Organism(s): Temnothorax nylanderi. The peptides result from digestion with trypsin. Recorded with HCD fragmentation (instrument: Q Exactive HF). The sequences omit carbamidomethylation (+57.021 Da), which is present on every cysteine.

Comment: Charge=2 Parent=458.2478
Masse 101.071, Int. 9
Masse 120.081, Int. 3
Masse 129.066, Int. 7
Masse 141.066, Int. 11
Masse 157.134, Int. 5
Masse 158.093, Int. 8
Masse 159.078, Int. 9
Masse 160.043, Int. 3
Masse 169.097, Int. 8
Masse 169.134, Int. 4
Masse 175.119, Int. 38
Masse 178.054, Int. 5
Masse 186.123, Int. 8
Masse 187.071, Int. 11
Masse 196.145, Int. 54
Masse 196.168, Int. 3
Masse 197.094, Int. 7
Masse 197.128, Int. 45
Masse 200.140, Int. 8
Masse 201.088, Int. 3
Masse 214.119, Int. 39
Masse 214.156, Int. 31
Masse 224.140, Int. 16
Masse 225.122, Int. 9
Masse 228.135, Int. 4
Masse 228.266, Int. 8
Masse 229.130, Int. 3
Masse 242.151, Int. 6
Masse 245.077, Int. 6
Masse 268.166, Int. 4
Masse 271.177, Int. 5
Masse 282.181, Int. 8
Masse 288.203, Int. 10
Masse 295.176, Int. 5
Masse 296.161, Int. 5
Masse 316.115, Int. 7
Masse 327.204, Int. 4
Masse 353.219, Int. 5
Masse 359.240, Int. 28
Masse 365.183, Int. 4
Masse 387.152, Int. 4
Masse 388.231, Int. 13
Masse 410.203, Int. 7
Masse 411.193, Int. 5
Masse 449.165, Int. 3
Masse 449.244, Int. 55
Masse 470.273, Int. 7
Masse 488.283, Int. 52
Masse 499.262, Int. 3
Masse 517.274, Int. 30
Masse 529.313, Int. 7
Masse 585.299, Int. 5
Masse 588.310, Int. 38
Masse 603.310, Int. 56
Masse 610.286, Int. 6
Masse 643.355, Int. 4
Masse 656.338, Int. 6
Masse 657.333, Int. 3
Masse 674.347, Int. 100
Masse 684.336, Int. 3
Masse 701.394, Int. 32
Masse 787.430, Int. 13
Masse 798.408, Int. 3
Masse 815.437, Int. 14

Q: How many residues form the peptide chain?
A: 8 residues in total.

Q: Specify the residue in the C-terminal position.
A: Arginine (R)

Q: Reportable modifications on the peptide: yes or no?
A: Negative.

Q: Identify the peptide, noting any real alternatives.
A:
1. QLADEALR: 0.99

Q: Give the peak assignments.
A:
a(1)+ 101.071
y(1)-NH3+ 158.093
int(AD-CO) 159.078
y(1)+ 175.119
int(AD) 187.071
int(EA) 201.088
a(2)+ 214.156
b(2)-H2O+ 224.140
b(2)-NH3+ 225.122
b(2)+ 242.151
int(DE) 245.077
y(2)-NH3+ 271.177
y(2)+ 288.203
b(3)-H2O+ 295.176
b(3)-NH3+ 296.161
int(ADE) 316.115
y(3)+ 359.240
int(ADEA) 387.152
b(4)-H2O+ 410.203
p-H2O++ 449.244
y(4)-H2O+ 470.273
y(4)+ 488.283
y(5)-H2O+ 585.299
y(5)+ 603.310
b(6)-H2O+ 610.286
y(6)-H2O+ 656.338
y(6)+ 674.347
y(7)+ 787.430

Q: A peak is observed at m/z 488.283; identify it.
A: What appears at m/z 488.283 is y(4)+, namely the last 4 residues (EALR), charge 1+.

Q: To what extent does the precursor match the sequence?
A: The expected m/z is 458.2483, making the error -1.2 ppm.